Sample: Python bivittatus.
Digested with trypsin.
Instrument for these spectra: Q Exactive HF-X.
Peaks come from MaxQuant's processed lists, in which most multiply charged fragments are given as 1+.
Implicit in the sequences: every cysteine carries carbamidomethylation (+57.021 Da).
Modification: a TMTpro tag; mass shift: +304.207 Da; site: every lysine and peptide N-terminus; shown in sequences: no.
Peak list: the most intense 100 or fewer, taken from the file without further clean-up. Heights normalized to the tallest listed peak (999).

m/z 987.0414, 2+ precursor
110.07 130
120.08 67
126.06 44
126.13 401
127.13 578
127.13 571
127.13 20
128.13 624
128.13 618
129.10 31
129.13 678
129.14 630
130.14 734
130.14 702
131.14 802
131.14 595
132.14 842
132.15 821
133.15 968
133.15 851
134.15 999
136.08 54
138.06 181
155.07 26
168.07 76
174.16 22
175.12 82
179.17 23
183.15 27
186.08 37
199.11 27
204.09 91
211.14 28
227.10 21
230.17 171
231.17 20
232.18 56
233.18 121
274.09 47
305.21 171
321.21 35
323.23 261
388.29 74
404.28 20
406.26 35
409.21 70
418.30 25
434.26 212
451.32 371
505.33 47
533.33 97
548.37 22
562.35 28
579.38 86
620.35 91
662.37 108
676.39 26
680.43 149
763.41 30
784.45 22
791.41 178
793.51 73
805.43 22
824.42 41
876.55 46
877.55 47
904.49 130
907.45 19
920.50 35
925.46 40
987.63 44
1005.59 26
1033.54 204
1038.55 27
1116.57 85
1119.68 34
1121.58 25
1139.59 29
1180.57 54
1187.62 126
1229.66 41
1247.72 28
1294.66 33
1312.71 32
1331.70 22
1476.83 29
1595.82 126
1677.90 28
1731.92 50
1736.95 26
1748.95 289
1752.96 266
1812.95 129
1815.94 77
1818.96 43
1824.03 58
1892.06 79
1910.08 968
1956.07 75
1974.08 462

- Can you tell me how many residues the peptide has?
  Its length is 11 residues.

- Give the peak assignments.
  [(126.13, "tag reporter"), (127.13, "tag reporter"), (127.13, "tag reporter"), (127.13, "tag reporter"), (128.13, "tag reporter"), (128.13, "tag reporter"), (129.13, "tag reporter"), (129.14, "tag reporter"), (130.14, "tag reporter"), (130.14, "tag reporter"), (131.14, "tag reporter"), (131.14, "tag reporter"), (132.14, "tag reporter"), (132.15, "tag reporter"), (133.15, "tag reporter"), (133.15, "tag reporter"), (134.15, "tag reporter"), (305.21, "tag ion"), (406.26, "a1"), (434.26, "b1"), (451.32, "y1"), (505.33, "a2"), (533.33, "b2"), (562.35, "y2-NH3"), (579.38, "y2"), (662.37, "b3"), (680.43, "y3"), (763.41, "a4"), (791.41, "b4"), (793.51, "y4"), (876.55, "y5-CH4SO"), (877.55, "y5-CH4SO 13C"), (904.49, "b5"), (1005.59, "y6-CH4SO"), (1033.54, "b6"), (1116.57, "b7-CH4SO"), (1180.57, "b7"), (1229.66, "b8-CH4SO"), (1247.72, "y8-CH4SO")]

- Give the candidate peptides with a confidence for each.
  EVEELEM[+15.9949]LTQK (prob. 99%)